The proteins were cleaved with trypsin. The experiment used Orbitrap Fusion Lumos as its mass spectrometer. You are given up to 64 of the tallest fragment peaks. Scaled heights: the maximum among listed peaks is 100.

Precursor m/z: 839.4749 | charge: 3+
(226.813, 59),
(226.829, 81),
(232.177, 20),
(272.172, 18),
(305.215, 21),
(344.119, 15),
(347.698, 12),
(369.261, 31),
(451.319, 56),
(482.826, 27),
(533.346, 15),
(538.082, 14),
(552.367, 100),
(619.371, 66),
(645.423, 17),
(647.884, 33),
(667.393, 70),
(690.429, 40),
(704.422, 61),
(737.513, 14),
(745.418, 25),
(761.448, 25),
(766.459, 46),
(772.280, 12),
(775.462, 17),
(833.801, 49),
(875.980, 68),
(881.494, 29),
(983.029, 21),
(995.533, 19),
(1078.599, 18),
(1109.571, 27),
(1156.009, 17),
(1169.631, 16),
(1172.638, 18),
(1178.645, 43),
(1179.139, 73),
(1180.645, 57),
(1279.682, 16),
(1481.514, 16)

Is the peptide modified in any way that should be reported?
Yes, this peptide carries a TMTpro tag on the N-terminus, a TMTpro tag on K1 and a TMTpro tag on K15.

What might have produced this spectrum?
(tmtpro)-K(tmtpro)VQTGDGINNDVDTK(tmtpro)
Match confidence: 99%

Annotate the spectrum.
552.367 [y2], 667.393 [y3], 875.980 [b11++], 619.371 [b6++], 704.422 [b8++], 451.319 [y1], 833.801 [parent-NH3+++], 766.459 [y4], 647.884 [b7++], 369.261 [b1++], 881.494 [y5], 1109.571 [y7], 482.826 [b3++], 761.448 [b9++], 983.029 [b13++], 305.215 [tag ion], 995.533 [y6], 1279.682 [y9], 533.346 [b4++], 344.119 [int NND], 737.513 [b1]